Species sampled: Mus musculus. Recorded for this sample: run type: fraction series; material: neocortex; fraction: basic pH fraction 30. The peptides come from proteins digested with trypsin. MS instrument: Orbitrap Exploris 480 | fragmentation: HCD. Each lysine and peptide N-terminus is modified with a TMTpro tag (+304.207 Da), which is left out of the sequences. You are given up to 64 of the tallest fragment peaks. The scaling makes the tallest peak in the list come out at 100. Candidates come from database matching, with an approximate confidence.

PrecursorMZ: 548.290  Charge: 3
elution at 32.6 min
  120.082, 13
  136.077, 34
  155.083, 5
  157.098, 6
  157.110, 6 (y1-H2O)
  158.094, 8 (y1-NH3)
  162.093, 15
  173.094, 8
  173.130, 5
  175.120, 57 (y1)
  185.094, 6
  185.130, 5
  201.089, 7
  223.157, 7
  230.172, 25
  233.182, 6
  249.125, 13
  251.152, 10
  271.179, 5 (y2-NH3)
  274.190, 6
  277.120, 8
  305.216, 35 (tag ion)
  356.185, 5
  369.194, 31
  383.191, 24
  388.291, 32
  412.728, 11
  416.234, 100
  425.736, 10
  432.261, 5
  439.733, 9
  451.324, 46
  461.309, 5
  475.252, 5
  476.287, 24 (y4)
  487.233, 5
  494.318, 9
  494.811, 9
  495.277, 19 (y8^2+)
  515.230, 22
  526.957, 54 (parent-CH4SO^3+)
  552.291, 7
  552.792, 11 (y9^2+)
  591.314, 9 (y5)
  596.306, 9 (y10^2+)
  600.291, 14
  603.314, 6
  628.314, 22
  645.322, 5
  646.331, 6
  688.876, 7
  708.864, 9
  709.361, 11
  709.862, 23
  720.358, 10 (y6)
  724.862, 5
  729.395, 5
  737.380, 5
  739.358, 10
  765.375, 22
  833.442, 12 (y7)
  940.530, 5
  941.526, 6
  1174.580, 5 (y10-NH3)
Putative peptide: M[+15.9949]SDRLEDTSLR
P(correct): 0.99
PTMs: oxidation on M1
Theoretical neutral mass: 1641.8317 Da
Explained intensity: 28%
Bond coverage: 8 of 10
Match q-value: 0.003
Protein's organism: Mus musculus
Observed mass: 1641.848 Da